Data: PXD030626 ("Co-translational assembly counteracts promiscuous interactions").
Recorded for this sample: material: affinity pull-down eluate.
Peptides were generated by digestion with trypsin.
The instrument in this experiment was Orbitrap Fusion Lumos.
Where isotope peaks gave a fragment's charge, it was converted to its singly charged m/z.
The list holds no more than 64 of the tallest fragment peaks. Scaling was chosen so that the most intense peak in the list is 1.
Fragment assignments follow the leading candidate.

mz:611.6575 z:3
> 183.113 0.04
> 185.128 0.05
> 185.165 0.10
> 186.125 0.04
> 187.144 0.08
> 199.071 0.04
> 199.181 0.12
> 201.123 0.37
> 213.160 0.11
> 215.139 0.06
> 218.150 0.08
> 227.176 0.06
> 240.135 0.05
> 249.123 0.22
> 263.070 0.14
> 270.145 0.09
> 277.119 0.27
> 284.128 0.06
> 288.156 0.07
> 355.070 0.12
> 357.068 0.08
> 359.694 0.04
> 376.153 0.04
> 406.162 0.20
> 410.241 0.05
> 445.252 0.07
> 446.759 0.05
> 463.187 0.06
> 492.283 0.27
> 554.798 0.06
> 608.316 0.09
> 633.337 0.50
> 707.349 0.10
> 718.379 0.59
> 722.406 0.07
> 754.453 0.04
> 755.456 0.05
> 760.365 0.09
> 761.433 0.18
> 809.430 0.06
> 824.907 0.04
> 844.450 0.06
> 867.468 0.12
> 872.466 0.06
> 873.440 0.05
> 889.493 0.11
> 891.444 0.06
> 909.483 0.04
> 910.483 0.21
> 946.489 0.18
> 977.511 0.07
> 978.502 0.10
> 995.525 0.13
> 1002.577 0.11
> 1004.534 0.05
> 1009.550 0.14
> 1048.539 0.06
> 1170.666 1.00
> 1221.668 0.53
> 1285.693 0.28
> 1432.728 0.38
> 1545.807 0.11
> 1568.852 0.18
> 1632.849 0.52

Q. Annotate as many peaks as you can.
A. y5 (633.337), y6 (761.433), y7 (889.493), y7++ (445.252), y8 (1002.577), y10 (1170.666), y11 (1285.693), y12 (1432.728), y13 (1545.807), y14 (1632.849), b2 (201.123), b3 (288.156), y7-NH3 (872.466), y14-CH4SO (1568.852), b2-H2O (183.113), b3-H2O (270.145), internal AL (185.128), internal M[Oxidation]D (263.070), internal LM[Oxidation]D (376.153), internal PALQ (410.241), internal SLM[Oxidation]D (463.187)

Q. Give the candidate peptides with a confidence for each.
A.
* SLSLM[Oxidation]DPALQKPFNQK	confident

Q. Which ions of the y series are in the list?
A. y5, y6, y7, y8, y10, y11, y12, y13 and y14.